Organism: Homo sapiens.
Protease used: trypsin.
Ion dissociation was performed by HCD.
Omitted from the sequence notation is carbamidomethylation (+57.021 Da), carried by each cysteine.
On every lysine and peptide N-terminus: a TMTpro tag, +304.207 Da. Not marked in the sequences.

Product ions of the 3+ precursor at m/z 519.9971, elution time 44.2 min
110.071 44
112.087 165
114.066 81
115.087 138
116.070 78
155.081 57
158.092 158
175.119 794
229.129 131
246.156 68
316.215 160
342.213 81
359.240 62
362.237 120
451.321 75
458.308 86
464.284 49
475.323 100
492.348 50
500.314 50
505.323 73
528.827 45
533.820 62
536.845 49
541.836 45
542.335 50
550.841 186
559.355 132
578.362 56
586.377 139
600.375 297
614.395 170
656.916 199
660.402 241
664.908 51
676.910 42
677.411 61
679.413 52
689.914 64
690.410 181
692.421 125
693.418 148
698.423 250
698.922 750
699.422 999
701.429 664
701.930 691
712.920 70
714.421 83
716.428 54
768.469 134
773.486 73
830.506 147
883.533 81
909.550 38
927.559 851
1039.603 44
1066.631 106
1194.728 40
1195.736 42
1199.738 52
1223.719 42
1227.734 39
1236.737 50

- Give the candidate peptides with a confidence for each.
  GIRPGLTTVLAR
Posterior probability: 99%

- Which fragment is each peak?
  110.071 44 unknown
112.087 165 Imm-R-NH3
114.066 81 unknown
115.087 138 unknown
116.070 78 unknown
155.081 57 internal PG
158.092 158 y1-NH3
175.119 794 y1
229.129 131 y2-NH3
246.156 68 y2
316.215 160 b3 2+
342.213 81 y3-NH3
359.240 62 y3
362.237 120 b1
451.321 75 unknown
458.308 86 y4
464.284 49 y9 2+
475.323 100 b2
492.348 50 unknown
500.314 50 b7 2+
505.323 73 unknown
528.827 45 unknown
533.820 62 y10-NH3 2+
536.845 49 unknown
541.836 45 b8-H2O 2+
542.335 50 y10 2+
550.841 186 b8 2+
559.355 132 y5
578.362 56 unknown
586.377 139 unknown
600.375 297 b9 2+
614.395 170 b3-NH3
656.916 199 b10 2+
660.402 241 y6
664.908 51 unknown
676.910 42 unknown
677.411 61 unknown
679.413 52 unknown
689.914 64 unknown
690.410 181 unknown
692.421 125 unknown
693.418 148 unknown
698.423 250 unknown
698.922 750 unknown
699.422 999 unknown
701.429 664 unknown
701.930 691 unknown
712.920 70 unknown
714.421 83 unknown
716.428 54 unknown
768.469 134 b5-NH3
773.486 73 y7
830.506 147 y8
883.533 81 unknown
909.550 38 y9-H2O
927.559 851 y9
1039.603 44 unknown
1066.631 106 y10-NH3
1194.728 40 unknown
1195.736 42 unknown
1199.738 52 b9
1223.719 42 unknown
1227.734 39 unknown
1236.737 50 unknown

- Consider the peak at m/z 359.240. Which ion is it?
  m/z 359.240 = y3; the last 3 residues (LAR), charge 1+.

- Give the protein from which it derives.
  DnaJ homolog subfamily C member 11 (DNAJC11, Q9NVH1), residues 249 to 260.

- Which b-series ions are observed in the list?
  b1, b2, b3, b7, b8, b9 and b10.

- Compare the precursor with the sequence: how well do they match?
  With a calculated m/z of 519.9968, the error comes to +0.5 ppm.